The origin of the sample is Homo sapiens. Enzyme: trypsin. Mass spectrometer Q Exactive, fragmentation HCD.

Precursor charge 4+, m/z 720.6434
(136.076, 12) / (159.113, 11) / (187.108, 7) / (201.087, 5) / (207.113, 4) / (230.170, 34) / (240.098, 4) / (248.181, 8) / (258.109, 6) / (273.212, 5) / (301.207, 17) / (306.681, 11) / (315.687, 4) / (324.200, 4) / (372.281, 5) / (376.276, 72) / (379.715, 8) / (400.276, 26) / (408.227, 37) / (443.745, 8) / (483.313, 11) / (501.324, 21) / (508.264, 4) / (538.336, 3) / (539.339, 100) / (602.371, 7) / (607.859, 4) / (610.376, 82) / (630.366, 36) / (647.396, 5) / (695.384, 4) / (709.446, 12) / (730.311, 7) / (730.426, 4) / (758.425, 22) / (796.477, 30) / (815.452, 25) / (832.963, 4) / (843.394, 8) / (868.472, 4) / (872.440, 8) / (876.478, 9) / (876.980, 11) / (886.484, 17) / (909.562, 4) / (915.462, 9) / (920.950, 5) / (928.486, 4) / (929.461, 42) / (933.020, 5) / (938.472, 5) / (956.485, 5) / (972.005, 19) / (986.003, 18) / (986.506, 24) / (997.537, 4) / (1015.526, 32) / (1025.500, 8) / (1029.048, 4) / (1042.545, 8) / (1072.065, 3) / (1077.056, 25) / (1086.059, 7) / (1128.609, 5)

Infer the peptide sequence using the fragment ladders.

The 4+ precursor at m/z 720.6434 corresponds to a neutral mass of 2878.544 Da.

Stepping through the y ions from the C-terminus, beginning from water plus a proton (19.018):
y1 376.276: +357.258 = K(+229.16)
y2 539.339: +163.063 = Y
y3 610.376: +71.037 = A
y4 709.446: +99.070 = V
y5 796.477: +87.031 = S
y6 909.562: +113.085 = L/I
The whole peptide (MH+) lies 1969.99 above the last y ion, matching an unread stretch

b series (read from the N-terminus; start 1.007, a proton):
b1 301.207: +300.200 = A with the terminal +229.16
b2 400.276: +99.069 = V
b3 501.324: +101.048 = T
b4 630.366: +129.042 = E
b5 758.425: +128.059 = Q
b6 815.452: +57.027 = G
b7 886.484: +71.032 = A
b8 1015.526: +129.042 = E
b9 1128.609: +113.083 = L/I

Between the cleavages of b 1128.609 and y 909.562, by the precursor mass: 842.39 = an unread stretch

What the steps support is (+229.16)-AVTEQGAEL(842.39 Da)LSVAYK(+229.16); they leave the rest open. Any L could be I.

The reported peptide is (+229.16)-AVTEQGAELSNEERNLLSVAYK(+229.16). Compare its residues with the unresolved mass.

- SNEERNL: calculated 842.388, observed 842.39
Calculated mass 2878.544 Da; observed 2878.544 Da.

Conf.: secure
Annotation:
y2 539.339
y3 610.376
y1 376.276
b15++ 929.461
b4 630.366
cleaved tag 230.170
b8 1015.526
y5 796.477
b2 400.276
b6 815.452
b18-H2O++ 1077.056
b16++ isotope 986.506
b5 758.425
b3 501.324
b16++ 986.003
b7 886.484
b1 301.207
y4 709.446
imm. Y 136.076
internal SV-CO 159.113
b3-H2O 483.313
y13++ isotope 876.980
y13++ 876.478
b17++ 1042.545
b14++ 872.440
internal SV 187.108
a4 602.371
b18++ 1086.059
internal EQ 258.109
internal AE 201.087
b9 1128.609
y14++ 933.020
a1 273.212
b15-NH3++ 920.950
a2 372.281
y6 909.562
y15++ 997.537
a5 730.426
internal EQ-H2O 240.098
y12++ 832.963
b7-H2O 868.472